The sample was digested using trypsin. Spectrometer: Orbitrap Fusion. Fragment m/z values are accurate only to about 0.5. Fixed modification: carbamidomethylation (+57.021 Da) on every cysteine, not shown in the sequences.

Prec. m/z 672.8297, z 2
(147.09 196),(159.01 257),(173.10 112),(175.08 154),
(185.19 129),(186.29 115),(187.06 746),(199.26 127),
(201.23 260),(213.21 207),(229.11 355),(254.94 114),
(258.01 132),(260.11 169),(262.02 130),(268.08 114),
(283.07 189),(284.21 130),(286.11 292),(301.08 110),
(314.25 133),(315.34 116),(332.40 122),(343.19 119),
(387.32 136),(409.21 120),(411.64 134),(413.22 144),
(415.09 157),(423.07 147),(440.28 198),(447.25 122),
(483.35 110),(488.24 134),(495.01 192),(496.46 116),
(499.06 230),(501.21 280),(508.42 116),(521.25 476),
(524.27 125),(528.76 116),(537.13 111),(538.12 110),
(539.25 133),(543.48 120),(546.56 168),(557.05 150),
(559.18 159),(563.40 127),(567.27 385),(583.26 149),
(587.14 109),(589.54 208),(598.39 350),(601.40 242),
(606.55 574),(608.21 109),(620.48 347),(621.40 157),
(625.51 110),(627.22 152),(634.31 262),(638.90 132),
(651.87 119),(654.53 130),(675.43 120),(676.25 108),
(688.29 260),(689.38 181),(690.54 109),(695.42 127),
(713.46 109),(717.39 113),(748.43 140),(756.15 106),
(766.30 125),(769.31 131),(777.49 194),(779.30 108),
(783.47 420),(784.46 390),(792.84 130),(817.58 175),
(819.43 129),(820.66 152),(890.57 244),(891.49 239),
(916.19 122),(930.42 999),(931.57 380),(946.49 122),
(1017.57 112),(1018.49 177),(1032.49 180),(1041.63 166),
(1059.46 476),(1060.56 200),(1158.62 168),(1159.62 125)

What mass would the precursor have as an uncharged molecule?
It comes to 1343.645 Da, via (m/z − 1.00728) × 2.

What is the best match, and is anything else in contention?
GEVEFYVCTLK
P(correct): 0.99

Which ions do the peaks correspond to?
147.09: y1+ | 159.01: a2+ | 187.06: b2+ | 260.11: y2+ | 268.08: b3-H2O+ | 286.11: b3+ | 343.19: y3-H2O+ | 415.09: b4+ | 521.25: y4+ | 620.48: y5+ | 621.40: y5+ M+1 | 783.47: y6+ | 930.42: y7+ | 931.57: y7+ M+1 | 1059.46: y8+ | 1060.56: y8+ M+1 | 1158.62: y9+ | 1159.62: y9+ M+1